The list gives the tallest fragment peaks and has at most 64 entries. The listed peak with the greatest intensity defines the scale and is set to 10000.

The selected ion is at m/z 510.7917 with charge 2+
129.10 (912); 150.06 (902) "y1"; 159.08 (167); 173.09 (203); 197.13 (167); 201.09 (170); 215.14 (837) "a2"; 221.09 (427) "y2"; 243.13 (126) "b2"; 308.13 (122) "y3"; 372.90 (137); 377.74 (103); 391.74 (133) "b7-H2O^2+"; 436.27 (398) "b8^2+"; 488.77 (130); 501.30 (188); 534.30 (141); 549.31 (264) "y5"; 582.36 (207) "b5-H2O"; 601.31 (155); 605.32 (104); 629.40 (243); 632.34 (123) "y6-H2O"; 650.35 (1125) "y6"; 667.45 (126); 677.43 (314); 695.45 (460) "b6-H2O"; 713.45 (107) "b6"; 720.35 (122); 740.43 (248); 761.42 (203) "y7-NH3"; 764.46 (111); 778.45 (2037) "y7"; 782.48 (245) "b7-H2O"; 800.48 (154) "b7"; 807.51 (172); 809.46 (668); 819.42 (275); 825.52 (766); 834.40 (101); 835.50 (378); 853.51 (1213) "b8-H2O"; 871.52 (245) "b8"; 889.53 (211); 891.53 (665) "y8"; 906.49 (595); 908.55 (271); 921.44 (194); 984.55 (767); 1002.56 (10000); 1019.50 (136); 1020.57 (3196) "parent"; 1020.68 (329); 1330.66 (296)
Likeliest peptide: ELKTKISAM - 99%
Modifications: none; Calculated monoisotopic mass: 1019.5685 Da; Matched intensity: 41%; Backbone bonds with an ion: 7 of 8; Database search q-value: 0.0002; Species: Homo sapiens; Precursor neutral mass: 1019.569 Da; Order taken from the database: K5-I6

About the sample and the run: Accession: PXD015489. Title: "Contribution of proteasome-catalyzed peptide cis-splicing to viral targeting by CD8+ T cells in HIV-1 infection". Organism: Homo sapiens. Experimental condition: strain: C8166; material: T cell line cells; treatment: HIV-1 IIIB infection; extract: HLA class I-bound peptides (W6/32 immunoprecipitation). Undigested sample; no protease applied. The measurements were made on Orbitrap Fusion Lumos.